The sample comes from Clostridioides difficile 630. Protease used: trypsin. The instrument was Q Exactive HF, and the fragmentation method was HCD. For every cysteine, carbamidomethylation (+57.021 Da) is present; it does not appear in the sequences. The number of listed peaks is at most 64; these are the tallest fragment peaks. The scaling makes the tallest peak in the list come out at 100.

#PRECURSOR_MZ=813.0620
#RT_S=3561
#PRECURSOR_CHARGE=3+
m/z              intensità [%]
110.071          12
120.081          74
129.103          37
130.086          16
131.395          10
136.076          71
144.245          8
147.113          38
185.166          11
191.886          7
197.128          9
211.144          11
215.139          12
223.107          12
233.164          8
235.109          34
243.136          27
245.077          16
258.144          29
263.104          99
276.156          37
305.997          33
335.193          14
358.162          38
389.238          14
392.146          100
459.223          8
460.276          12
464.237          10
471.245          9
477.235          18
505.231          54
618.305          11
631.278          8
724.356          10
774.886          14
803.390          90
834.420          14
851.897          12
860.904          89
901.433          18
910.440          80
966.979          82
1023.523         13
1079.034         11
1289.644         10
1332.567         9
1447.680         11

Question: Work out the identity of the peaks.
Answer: 147.113 (y1), 276.156 (y2), 389.238 (y3), 460.276 (y4), 1289.644 (y11), 724.356 (y13++), 774.886 (y14++), 803.390 (y15++), 860.904 (y16++), 910.440 (y17++), 966.979 (y18++), 1023.523 (y19++), 263.104 (b2), 392.146 (b3), 505.231 (b4), 129.103 (y1-H2O), 130.086 (y1-NH3), 258.144 (y2-H2O), 851.897 (y16-H2O++), 901.433 (y17-H2O++), 1079.034 (y20-H2O++), 235.109 (a2), 477.235 (a4), 215.139 (internal EL-CO), 243.136 (internal EL), 245.077 (internal DE), 358.162 (internal DEL), 471.245 (internal DELL), 120.081 (F immonium)

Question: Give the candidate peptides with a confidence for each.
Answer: FDELLVDGTGTSEEERQAAIEK (confident, 99%)

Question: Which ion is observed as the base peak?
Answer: At m/z 392.146: b3, corresponding to the first 3 residues (FDE), charge 1+.

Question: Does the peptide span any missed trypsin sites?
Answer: 1 missed, following R16.

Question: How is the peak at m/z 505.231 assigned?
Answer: Identity of m/z 505.231: b4 - the first 4 residues (FDEL), charge 1+.

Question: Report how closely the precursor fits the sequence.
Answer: Theoretical m/z = 813.0625, thus error = -0.6 ppm.